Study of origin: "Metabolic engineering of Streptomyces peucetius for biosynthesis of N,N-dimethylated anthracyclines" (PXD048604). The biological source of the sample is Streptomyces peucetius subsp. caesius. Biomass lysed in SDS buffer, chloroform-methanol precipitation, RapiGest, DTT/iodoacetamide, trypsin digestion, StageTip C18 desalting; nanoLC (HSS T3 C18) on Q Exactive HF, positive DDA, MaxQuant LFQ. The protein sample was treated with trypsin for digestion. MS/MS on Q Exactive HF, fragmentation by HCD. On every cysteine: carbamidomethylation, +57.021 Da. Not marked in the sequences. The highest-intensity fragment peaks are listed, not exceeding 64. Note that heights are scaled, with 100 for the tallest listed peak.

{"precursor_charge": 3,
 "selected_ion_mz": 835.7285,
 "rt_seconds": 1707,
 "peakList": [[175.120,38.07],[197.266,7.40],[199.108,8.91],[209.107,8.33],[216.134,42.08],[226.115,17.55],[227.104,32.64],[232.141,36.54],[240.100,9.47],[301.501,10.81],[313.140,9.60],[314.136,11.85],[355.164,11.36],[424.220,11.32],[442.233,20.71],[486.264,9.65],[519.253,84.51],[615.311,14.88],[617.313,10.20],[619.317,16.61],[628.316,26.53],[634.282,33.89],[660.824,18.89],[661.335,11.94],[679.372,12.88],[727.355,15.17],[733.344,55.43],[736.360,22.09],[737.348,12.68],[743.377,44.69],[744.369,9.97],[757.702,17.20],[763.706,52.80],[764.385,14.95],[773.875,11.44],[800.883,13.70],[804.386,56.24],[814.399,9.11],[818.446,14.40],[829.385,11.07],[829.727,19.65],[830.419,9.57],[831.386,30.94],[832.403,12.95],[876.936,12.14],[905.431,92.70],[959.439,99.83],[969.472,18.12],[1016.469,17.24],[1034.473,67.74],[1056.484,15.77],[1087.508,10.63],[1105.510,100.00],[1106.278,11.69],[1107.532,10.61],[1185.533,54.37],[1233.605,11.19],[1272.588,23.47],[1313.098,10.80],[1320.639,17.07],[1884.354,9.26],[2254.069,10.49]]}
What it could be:
* TDVRTEEQPESKAETAVDSAEGR, probability 99%
Modifications: none
Elemental formula: C100H165N31O44
Mass error: +0.4 ppm
Bond coverage: 15 of 22
Measured neutral mass: 2504.164 Da
What each peak is: 175.120 -> y1; 199.108 -> int(PE-CO); 216.134 -> int(SK); 227.104 -> int(PE); 232.141 -> y2; 314.136 -> int(PES); 355.164 -> int(EQP); 442.233 -> int(PESK); 486.264 -> int(VRTE); 519.253 -> y5; 617.313 -> y12 2+; 634.282 -> y6; 660.824 -> y13 2+; 727.355 -> b13-H2O 2+; 733.344 -> y7; 736.360 -> b13 2+; 763.706 -> y21 3+; 773.875 -> y15 2+; 800.883 -> b14 2+; 804.386 -> y8; 829.385 -> y16-NH3 2+; 829.727 -> p-H2O 3+; 831.386 -> b7; 905.431 -> y9; 959.439 -> b8; 1016.469 -> y10-H2O; 1034.473 -> y10; 1056.484 -> b9; 1087.508 -> y11-H2O; 1105.510 -> y11; 1185.533 -> b10; 1233.605 -> y12; 1272.588 -> b11; 1320.639 -> y13